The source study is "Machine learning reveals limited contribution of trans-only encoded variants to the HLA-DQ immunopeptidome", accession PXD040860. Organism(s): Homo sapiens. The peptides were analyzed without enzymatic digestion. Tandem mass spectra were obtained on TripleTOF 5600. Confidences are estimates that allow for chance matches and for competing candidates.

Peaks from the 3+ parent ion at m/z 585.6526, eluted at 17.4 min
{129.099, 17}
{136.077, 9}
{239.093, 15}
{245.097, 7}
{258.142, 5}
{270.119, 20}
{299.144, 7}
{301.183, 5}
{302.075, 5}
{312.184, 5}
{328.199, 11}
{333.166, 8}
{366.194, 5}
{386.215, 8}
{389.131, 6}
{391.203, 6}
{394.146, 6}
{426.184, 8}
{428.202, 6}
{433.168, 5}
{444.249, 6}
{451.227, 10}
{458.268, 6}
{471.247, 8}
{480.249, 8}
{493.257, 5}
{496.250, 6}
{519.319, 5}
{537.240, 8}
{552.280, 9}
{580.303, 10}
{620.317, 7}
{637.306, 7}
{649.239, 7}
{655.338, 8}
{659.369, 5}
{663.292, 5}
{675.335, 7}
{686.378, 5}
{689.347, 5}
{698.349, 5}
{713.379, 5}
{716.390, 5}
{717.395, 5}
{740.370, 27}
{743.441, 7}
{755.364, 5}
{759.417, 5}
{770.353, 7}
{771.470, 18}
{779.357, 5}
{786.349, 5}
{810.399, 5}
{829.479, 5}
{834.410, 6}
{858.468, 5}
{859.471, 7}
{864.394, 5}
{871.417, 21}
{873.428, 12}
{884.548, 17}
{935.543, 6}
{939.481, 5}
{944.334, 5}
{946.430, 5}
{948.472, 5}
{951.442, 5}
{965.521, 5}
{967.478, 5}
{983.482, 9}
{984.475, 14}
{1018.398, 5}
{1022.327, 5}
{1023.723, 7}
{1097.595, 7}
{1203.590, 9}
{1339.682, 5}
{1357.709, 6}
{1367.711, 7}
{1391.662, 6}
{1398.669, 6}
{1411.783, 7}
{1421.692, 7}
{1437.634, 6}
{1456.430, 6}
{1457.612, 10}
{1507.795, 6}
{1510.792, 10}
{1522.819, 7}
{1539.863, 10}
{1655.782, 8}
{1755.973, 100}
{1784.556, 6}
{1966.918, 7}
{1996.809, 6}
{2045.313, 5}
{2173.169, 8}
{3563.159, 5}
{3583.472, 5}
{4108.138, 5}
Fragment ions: {"y3": 270.119, "y7-H2O++": 333.166, "y6-H2O": 537.240, "y8": 740.370, "b7": 771.470, "y9": 871.417, "b8": 884.548, "y10-NH3": 967.478, "y10": 984.475, "y11": 1097.595}
Sequence: TDKTLVLLMGKEGVHGG
How sure: 0.90
PTMs: none | Elemental formula: C76H131N21O24S | Calculated mass: 1753.9397 Da | Precursor error: -2.1 ppm | Explained intensity: 17% | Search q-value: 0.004 | Protein: Profilin-1 (PFN1, P07737) | Taxon: Homo sapiens